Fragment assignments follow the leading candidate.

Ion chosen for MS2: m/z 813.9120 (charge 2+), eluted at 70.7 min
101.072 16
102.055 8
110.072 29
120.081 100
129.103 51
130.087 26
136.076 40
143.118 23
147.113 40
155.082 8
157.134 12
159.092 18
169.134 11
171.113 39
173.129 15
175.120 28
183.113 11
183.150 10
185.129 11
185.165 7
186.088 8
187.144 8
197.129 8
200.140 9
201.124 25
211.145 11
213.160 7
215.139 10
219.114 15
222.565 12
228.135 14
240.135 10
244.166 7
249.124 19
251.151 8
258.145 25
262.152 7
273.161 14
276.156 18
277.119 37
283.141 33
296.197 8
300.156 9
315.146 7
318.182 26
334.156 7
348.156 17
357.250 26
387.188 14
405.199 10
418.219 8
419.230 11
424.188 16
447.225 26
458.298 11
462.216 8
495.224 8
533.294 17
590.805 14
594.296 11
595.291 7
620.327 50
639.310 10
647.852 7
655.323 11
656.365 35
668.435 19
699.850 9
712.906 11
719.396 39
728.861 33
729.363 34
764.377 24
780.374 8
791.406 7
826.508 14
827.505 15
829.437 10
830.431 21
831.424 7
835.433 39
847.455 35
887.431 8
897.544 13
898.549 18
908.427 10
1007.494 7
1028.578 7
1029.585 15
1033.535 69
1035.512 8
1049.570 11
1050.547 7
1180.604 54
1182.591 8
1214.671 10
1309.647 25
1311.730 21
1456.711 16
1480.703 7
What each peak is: Imm-F at 120.081 | y8 at 1033.535 | y9 at 1180.604 | y1-H2O at 129.103 | y5 at 620.327 | y1 at 147.113 | b2 at 171.113 | y6 at 719.396 | internal FE at 277.119 | y7 at 847.455 | y11^2+ isotope at 729.363 | y11^2+ at 728.861 | b4 at 447.225 | b3 at 318.182 | y1-NH3 at 130.087 | y10 at 1309.647 | y2-H2O at 258.145 | y12^2+ at 764.377 | a2 at 143.118 | y7-NH3 at 830.431 | internal FE-CO at 249.124 | Imm-W at 159.092 | y2 at 276.156 | y4 at 533.294 | internal AFE at 348.156 | Imm-Q at 101.072 | internal FEF at 424.188 | y11 at 1456.711 | internal AF at 219.114 | y3-H2O at 387.188 | y9^2+ at 590.805 | internal QV at 228.135 | b5 at 594.296 | y10^2+ at 655.323 | a4 at 419.230 | y7-H2O at 829.437 | b7 at 908.427 | y3 at 405.199 | internal QV-CO at 200.140 | internal AFEF at 495.224 | internal FWQ at 462.216 | Imm-E at 102.055 | b6 at 780.374 | b8 at 1007.494 | internal WQ at 315.146 | b12 at 1480.703 | internal FW at 334.156
Peptide: VAFEFWQVSKEEK
Match probability: 99%
Chemical formula: C77H111N17O22 | Precursor error: +0.3 ppm | Explained intensity: 61% | Source protein: Low density lipoprotein receptor adapter protein 1 (LDLRAP1, Q5SW96) | Taxon: Homo sapiens | Precursor neutral mass: 1625.809 Da | Order taken from the database: none

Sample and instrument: This one is from Homo sapiens. Sample details: material: bladder tissue; method: LC-MS/MS, Q Exactive HF. The peptides result from digestion with trypsin. Fragmentation = HCD.